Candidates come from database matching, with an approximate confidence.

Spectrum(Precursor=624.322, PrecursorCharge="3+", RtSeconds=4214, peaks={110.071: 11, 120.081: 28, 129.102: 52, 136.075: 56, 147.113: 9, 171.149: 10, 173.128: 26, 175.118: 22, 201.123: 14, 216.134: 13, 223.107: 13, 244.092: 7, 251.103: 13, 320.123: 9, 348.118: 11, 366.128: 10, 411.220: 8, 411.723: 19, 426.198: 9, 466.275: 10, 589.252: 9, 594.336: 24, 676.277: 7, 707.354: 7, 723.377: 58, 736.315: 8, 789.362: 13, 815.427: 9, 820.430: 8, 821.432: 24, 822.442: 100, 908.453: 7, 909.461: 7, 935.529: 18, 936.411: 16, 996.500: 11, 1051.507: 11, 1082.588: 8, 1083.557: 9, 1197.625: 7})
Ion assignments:
- 175.118: y1
- 466.275: y3
- 594.336: y4
- 723.377: y5
- 822.442: y6
- 411.723: y6(2+)
- 935.529: y7
- 1082.588: y8
- 1197.625: y9
- 707.354: y11(2+)
- 201.123: b2
- 789.362: b7
- 173.128: a2
- 216.134: int SK
- 120.081: immonium F
- 136.075: immonium Y
Sequence: ISKESEDFIVEQYKR [99%]
Mods: none
Elemental formula: C83H131N21O28
Matched intensity: 59%
Bond coverage: 10 of 14
Source protein: DNA replication licensing factor MCM6 (Mcm6, P97311)
Position in protein: 586-600

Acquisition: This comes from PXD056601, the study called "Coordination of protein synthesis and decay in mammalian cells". Sampled organism(s): Mus musculus. The proteins had been digested by trypsin. Note that the data were acquired on Orbitrap Exploris 480 with HCD fragmentation.